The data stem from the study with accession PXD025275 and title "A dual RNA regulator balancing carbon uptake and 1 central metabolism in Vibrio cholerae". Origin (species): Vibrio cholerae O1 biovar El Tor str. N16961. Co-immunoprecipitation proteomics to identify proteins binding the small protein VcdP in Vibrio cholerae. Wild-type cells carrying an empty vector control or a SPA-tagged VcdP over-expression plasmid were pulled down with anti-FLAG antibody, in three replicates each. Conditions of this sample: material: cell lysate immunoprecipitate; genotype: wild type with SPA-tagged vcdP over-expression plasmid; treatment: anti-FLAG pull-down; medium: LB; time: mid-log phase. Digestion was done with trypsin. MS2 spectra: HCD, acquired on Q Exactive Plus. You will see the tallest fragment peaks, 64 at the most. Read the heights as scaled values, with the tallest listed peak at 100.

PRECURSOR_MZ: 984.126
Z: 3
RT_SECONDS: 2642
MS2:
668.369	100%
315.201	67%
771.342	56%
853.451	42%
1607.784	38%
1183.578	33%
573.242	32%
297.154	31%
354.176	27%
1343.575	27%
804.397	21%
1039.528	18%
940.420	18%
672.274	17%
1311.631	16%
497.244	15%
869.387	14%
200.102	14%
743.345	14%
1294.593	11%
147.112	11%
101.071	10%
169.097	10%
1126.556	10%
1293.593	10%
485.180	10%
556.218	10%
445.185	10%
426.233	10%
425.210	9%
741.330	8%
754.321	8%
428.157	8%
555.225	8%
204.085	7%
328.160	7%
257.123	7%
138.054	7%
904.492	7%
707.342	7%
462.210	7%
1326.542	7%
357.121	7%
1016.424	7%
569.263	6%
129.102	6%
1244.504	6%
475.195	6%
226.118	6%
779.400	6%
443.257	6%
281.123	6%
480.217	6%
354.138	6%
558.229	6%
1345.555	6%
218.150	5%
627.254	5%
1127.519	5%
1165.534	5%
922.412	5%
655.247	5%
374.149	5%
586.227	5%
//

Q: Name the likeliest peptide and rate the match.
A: AQQGGMPAQGGM(+15.99)NVPAQQGSWGQPQQPAK
Estimated confidence: 0.99
Alternatives: none

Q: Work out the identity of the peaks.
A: imm(Q) 101.07, y1-H2O 129.10, y1 147.11, int. PA 169.10, b2 200.10, y2 218.15, int. QP 226.12, int. QQ 257.12, int. PAQ 297.15, y3 315.20, b3 328.16, int. QPQ 354.18, int. QGGM 374.15, int. PAQQ 425.21, y4-NH3 426.23, y4 443.26, b6-NH3 556.22, int. PAQGGM(+15.99) 558.23, int. PAQQGS 569.26, b6 573.24, y6 668.37, b8 741.33, y7-NH3 779.40, y15^2+ 804.40, y8 853.45, b9 869.39, y9 1039.53, y10 1126.56, y11 1183.58, b13 1244.50, y12 1311.63, b14-NH3 1326.54, b14 1343.58, y15 1607.78

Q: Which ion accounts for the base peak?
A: mz=668.369; ion=y6; description=the last 6 residues (PQQPAK), charge 1+

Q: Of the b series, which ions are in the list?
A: b2, b3, b6, b8, b9, b13 and b14.

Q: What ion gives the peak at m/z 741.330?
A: m/z 741.330 represents b8, namely the first 8 residues (AQQGGMPA), charge 1+.